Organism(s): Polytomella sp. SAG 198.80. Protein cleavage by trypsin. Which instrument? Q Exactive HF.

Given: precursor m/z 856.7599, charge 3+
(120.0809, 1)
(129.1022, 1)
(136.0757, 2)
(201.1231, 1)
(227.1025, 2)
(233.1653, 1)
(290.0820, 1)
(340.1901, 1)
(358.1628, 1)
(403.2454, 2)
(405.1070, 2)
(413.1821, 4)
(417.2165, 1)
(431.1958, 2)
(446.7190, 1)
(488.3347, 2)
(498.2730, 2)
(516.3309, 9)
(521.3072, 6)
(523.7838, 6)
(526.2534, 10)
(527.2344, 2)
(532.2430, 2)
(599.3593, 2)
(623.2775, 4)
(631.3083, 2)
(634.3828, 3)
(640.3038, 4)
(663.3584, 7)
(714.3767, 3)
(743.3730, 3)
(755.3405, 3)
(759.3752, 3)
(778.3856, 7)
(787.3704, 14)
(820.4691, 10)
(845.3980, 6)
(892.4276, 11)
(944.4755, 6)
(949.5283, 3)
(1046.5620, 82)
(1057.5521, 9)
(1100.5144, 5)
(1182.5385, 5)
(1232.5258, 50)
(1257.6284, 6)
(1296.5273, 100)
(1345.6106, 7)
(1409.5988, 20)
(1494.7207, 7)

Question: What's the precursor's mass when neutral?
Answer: Take the m/z, subtract 1.00728, multiply what remains by 3, and you get 2567.258 Da.

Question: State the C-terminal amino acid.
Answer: Lysine, symbol K.

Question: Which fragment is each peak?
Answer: b10 at 1296.5273, y8 at 1046.5620, b10-64 at 1232.5258, b11 at 1409.5988, int PEWLNF at 787.3704, b7 at 892.4276, y6 at 820.4691, b4 at 516.3309, b5 at 663.3584, b11-64 at 1345.6106, b6 at 778.3856, y8(2+) at 523.7838, y4 at 521.3072, int PEW at 413.1821, int PEWLN at 640.3038, y5 at 634.3828, int PE at 227.1025, int C[Carbamidomethyl]ED at 405.1070, b3 at 403.2454, a4 at 488.3347, b5-64 at 599.3593, y1-18 at 129.1022, b7(2+) at 446.7190, b2-17(2+) at 120.0809

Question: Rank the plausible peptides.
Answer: RVFIM[Oxidation]DNC[Carbamidomethyl]EDIIPEWLNFIK
Reliability: 99%

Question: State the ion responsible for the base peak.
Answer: m/z 1296.5273 is b10: the first 10 residues (RVFIMDNCED), charge 1+.

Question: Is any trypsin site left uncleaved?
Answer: The sequence shows 1: after R1.

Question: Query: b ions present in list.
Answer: b3, b4, b5, b6, b7, b10 and b11.

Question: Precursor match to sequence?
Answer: The calculated m/z equals 856.7590; accordingly, the error equals +1.0 ppm.